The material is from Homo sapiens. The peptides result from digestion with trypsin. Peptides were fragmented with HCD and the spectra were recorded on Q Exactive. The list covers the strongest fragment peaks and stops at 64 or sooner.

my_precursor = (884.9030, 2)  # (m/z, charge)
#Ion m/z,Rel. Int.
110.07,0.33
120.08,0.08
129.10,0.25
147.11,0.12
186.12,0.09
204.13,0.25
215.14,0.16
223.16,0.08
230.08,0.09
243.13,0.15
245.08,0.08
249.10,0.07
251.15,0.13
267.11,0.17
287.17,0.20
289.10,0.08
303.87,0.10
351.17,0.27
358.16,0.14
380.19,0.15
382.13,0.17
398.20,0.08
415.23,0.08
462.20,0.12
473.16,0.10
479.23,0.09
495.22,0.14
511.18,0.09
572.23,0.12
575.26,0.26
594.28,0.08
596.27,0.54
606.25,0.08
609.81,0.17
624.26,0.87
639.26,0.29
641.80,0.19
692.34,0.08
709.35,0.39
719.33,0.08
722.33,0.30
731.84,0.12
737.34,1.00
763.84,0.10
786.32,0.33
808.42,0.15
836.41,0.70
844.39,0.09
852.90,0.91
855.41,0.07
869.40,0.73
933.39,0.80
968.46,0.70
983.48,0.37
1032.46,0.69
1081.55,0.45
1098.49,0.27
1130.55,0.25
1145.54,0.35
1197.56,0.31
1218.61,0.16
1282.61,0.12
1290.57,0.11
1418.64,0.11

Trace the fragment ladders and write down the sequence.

Precursor (2+) at m/z 884.9030: neutral mass 1767.791 Da.

y ions, from the C-terminus, starting at water plus a proton (19.018):
y1 147.11: +128.09 = K
y2 204.13: +57.02 = G
y3 351.17: +147.04 = M(+15.99)
y4 479.23: +128.06 = Q
y5 639.26: +160.03 = C(+57.02)
y6 786.32: +147.06 = F
y7 933.39: +147.07 = F
y8 1032.46: +99.07 = V
y9 1145.54: +113.08 = L/I
y10 1282.61: +137.07 = H
Between the last y ion and the whole peptide (MH+): 486.19 = a gap, left open

b series, N-terminal residue first, counted from a proton (1.007):
b2 243.13: +242.12 = maybe E + L/I, or K + N; order not shown
b3 358.16: +115.03 = D
b5 624.26: +266.10 = maybe E + H; order not shown
b6 737.34: +113.08 = L/I
b7 836.41: +99.07 = V
b8 983.48: +147.07 = F
b9 1130.55: +147.07 = F
b10 1290.57: +160.02 = C(+57.02)
b11 1418.64: +128.07 = Q
From the end of the b ladder to the whole peptide (MH+, less water): 332.15 = a gap, left open

From b 358.16, y 1282.61 and the neutral mass: 129.04 = E

So far the sequence reads <242.12>DEHLVFFC[+57.0215]QM[+15.9949]GK, with masses in place of the unread parts. Any L could be I.

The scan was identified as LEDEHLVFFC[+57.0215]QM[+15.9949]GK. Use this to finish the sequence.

- LE: calculated 242.127, observed 242.12
The whole peptide comes to 1767.796 Da, against 1767.791 measured.

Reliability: 99%
Marked peaks:
737.34: b6
852.90: parent-CH4SO++
624.26: b5
933.39: y7
869.40: y7-CH4SO
968.46: y8-CH4SO
836.41: b7
1032.46: y8
596.27: a5
1081.55: y9-CH4SO
709.35: a6
983.48: b8
1145.54: y9
110.07: immonium H
786.32: y6
722.33: y6-CH4SO
639.26: y5
351.17: y3
575.26: y5-CH4SO
204.13: y2
129.10: y1-H2O
1130.55: b9
287.17: y3-CH4SO
641.80: y10++
382.13: DEH internal
267.11: EH internal
609.81: y10-CH4SO++
1218.61: y10-CH4SO
215.14: a2
808.42: a7
380.19: EHL internal
243.13: b2
358.16: b3
495.22: DEHL internal
251.15: HL internal
147.11: y1
1282.61: y10
731.84: y12-CH4SO++
462.20: y4-NH3
1290.57: b10
1418.64: b11
763.84: y12++
186.12: y2-H2O
511.18: EDEH internal
479.23: y4
223.16: HL-CO internal
719.33: b6-H2O
289.10: C[+57.0215]Q internal
606.25: b5-H2O
120.08: immonium F
415.23: y4-CH4SO
245.08: ED internal
249.10: EH-H2O internal